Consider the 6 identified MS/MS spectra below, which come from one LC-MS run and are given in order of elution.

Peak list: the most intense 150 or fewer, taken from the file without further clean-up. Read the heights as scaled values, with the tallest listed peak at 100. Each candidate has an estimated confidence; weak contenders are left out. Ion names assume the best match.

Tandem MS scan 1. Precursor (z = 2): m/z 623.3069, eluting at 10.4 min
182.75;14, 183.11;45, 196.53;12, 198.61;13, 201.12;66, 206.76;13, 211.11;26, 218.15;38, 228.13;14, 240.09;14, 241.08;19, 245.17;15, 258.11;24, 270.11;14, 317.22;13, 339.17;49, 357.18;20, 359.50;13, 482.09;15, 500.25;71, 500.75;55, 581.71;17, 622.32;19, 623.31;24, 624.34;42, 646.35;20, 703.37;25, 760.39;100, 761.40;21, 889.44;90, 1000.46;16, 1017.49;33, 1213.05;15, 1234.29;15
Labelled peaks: 201.12 is a2, 211.11 is b2-H2O, 218.15 is y2, 228.13 is internal VQ, 258.11 is internal QE, 317.22 is y3, 339.17 is b3-H2O, 357.18 is b3, 500.25 is y10-H2O^2, 500.75 is y10-H2O^2+i, 646.35 is y6, 703.37 is y7, 760.39 is y8, 761.40 is y8+i, 889.44 is y9, 1000.46 is y10-NH3, 1017.49 is y10
Peptide: EVQEGGNNTVAK
Reliability: 0.99
Neutral mass: 1244.599 Da

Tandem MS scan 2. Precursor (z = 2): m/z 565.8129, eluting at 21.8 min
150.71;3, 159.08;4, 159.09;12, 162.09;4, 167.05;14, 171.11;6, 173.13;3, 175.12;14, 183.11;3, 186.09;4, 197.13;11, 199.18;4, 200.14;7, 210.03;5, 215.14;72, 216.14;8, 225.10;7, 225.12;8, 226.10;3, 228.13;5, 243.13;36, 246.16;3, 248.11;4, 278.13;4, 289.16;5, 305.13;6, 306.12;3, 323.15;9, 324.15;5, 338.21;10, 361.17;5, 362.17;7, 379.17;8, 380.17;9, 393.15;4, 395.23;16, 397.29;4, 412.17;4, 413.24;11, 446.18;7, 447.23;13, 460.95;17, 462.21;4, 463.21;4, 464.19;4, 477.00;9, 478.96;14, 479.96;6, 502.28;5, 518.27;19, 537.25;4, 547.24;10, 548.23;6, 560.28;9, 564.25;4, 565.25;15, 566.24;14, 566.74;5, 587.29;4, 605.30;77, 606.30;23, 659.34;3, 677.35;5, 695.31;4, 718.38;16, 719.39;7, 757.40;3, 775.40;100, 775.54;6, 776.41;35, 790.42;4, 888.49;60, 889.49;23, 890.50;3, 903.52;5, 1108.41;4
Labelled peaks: 159.08 is internal SA, 171.11 is internal IG, 175.12 is y1, 186.09 is internal AN, 215.14 is a2, 216.14 is a2+i, 225.12 is b2-H2O, 243.13 is b2, 289.16 is y2, 338.21 is b3-H2O, 395.23 is b4-H2O, 413.24 is b4, 447.23 is y4, 518.27 is y5, 587.29 is y6-H2O, 605.30 is y6, 606.30 is y6+i, 718.38 is y7, 757.40 is y8-H2O, 775.40 is y8, 776.41 is y8+i, 888.49 is y9, 889.49 is y9+i, 890.50 is y9+2i
Peptide: EIIGLSASANR
Reliability: 0.99
Neutral mass: 1129.611 Da

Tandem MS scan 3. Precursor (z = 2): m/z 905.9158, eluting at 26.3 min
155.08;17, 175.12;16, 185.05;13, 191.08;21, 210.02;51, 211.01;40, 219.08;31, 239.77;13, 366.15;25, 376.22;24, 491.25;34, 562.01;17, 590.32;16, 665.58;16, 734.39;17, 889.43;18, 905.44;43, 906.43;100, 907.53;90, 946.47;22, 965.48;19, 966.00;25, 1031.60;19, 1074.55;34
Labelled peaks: 155.08 is b2-CH4SO, 191.08 is a2, 219.08 is b2, 366.15 is b3, 376.22 is y4, 491.25 is y5, 590.32 is y6, 946.47 is y9, 1074.55 is y10
Peptide: M(ox)AFDQQQQDLVDAASK
Reliability: 0.90
Neutral mass: 1809.817 Da

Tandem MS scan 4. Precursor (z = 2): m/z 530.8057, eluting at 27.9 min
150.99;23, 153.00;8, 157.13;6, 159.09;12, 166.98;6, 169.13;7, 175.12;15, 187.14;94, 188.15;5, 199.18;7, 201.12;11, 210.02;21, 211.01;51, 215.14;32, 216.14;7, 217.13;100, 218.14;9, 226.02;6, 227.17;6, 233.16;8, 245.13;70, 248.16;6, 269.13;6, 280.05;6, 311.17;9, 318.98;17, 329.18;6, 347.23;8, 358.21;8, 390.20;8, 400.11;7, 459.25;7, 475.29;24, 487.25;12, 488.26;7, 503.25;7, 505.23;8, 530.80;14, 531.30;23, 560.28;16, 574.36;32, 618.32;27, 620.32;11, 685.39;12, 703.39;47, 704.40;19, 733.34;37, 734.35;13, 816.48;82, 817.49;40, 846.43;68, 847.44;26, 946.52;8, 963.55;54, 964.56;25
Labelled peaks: 217.13 is a2, 218.14 is a2+i, 245.13 is b2, 248.16 is y2, 311.17 is internal NIT-H2O, 329.18 is internal NIT, 358.21 is b3, 475.29 is y4, 487.25 is b4, 488.26 is b4+i, 530.80 is prec^2, 574.36 is y5, 685.39 is y6-H2O, 703.39 is y6, 704.40 is y6+i, 816.48 is y7, 817.49 is y7+i
Peptide: MLIEVNITK
Reliability: 0.98
Neutral mass: 1059.597 Da

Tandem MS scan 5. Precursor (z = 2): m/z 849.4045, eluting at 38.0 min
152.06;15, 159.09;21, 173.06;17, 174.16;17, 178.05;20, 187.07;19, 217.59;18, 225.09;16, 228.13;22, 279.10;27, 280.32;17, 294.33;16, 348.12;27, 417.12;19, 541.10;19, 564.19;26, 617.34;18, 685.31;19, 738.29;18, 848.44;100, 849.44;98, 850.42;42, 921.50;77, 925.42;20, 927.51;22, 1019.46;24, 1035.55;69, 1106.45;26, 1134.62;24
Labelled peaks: 187.07 is b2, 417.12 is b4, 564.19 is b5, 921.50 is y9, 1035.55 is y10, 1134.62 is y11
Peptide: ADDDFVNPTASLFTGK
Reliability: 0.90
Neutral mass: 1696.794 Da

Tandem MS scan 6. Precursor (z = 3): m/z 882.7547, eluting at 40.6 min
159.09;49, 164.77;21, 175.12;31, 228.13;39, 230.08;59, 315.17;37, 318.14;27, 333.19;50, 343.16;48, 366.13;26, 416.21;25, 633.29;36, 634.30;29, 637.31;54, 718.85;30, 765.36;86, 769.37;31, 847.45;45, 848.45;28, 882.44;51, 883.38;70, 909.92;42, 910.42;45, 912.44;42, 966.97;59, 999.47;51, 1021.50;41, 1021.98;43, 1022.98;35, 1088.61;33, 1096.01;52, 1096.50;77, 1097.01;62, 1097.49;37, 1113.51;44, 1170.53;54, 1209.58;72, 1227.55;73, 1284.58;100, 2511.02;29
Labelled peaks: 175.12 is y1, 228.13 is internal GGL, 230.08 is b3, 315.17 is a4, 333.19 is y3, 343.16 is b4, 909.92 is y17^2, 910.42 is y17^2+i, 1021.50 is y19-H2O^2, 1021.98 is b19^2, 1096.01 is y20^2, 1096.50 is y10, 1097.49 is b11-NH3, 1113.51 is b21-NH3^2, 1209.58 is y11, 1227.55 is b24-H2O^2
Peptide: DGGLLMQLDGNSHVIYAEEEAAGTR
Reliability: 0.90
Neutral mass: 2645.242 Da
Apparently also in the isolation window: FSSC(cam)GGGGGSFGAGGGFGSR (2+, m/z 883.37): 637.31 is y7, 765.36 is y9, 912.44 is y10, 999.47 is y11, 1170.53 is y14, 1284.58 is y16

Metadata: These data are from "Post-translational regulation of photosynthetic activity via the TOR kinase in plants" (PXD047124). Sampled organism(s): Nicotiana benthamiana. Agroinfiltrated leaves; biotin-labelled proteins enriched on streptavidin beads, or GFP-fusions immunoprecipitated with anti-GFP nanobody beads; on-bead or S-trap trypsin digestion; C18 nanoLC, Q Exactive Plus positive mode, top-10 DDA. Protease used: trypsin. The peptide ions were fragmented by HCD.